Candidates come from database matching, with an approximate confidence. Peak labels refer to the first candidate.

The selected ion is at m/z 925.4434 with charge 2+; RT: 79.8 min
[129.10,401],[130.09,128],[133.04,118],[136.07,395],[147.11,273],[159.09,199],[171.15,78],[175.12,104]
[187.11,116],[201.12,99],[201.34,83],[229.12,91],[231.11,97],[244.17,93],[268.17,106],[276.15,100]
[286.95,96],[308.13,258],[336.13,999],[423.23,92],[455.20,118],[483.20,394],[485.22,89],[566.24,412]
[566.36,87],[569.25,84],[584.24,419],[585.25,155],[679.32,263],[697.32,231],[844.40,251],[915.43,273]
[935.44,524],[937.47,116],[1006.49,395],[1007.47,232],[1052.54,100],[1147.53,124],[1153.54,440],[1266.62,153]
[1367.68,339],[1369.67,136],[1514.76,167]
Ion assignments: 147.11 y1 | 276.15 y2 | 423.23 y3 | 935.44 y8 | 1006.49 y9 | 1153.54 y10 | 1266.62 y11 | 1367.68 y12 | 1514.76 y13 | 336.13 b3 | 483.20 b4 | 584.24 b5 | 697.32 b6 | 844.40 b7 | 915.43 b8 | 129.10 y1-H2O | 130.09 y1-NH3 | 566.24 b5-H2O | 679.32 b6-H2O | 308.13 a3 | 455.20 a4
Candidate peptides:
  (+26.02)-DGHFTLFAPTNEAFEK - 90%
Precursor error: +2.2 ppm | Bonds covered: 9 of 15 | Species: Homo sapiens | Neutral mass: 1848.872 Da | Residues whose order the peaks leave open: D1-H3, P9-A13

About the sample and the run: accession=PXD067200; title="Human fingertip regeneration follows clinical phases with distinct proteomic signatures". The biological source of the sample is Homo sapiens. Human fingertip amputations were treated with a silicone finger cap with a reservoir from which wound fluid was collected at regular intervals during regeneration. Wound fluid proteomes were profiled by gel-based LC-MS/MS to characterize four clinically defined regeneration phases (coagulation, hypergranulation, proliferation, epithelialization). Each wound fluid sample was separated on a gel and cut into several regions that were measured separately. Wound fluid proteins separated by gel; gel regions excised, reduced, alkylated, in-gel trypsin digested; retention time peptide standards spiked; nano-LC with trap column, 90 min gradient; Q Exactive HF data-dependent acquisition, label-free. Sample details: material: wound fluid; clinical group: fingertip amputation wound; treatment: silicone finger cap. Digestion: trypsin. The instrument was Q Exactive HF.